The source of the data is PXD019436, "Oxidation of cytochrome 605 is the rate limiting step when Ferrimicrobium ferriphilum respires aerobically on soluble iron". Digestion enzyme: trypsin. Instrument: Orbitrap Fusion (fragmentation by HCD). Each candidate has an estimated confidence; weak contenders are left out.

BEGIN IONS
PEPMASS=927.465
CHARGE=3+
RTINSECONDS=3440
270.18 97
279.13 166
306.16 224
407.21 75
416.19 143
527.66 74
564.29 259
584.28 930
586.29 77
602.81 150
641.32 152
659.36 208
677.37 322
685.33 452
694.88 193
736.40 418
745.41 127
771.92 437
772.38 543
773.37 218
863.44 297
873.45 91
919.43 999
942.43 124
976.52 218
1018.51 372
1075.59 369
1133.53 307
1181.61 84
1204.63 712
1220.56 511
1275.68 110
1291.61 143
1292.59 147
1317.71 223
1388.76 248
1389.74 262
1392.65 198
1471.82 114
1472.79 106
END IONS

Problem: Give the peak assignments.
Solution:
| m/z | ion |
|---|---|
| 919.43 | y8 |
| 584.28 | y5 |
| 1204.63 | b11 |
| 1220.56 | y11 |
| 685.33 | y6 |
| 1018.51 | y9 |
| 1075.59 | b10 |
| 677.37 | b6 |
| 1133.53 | y10 |
| 863.44 | b8 |
| 564.29 | b5 |
| 1388.76 | b13 |
| 306.16 | internal PAH |
| 1317.71 | b12 |
| 976.52 | b9 |
| 659.36 | b6-H2O |
| 1392.65 | y13 |
| 279.13 | y2 |
| 416.19 | y3 |
| 1291.61 | y12 |
| 270.18 | b3 |
| 407.21 | internal TPAH |

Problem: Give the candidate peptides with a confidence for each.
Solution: IGVMYLGELVELATASDVFSTPAHPY, 0.99

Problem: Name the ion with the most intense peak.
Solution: Ion y8 is the peak at m/z 919.43: the last 8 residues (FSTPAHPY), charge 1+.

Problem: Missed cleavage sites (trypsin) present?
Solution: Missed sites: 0.

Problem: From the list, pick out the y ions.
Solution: y2, y3, y5, y6, y8, y9, y10, y11, y12 and y13.

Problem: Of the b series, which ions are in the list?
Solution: b3, b5, b6, b8, b9, b10, b11, b12 and b13.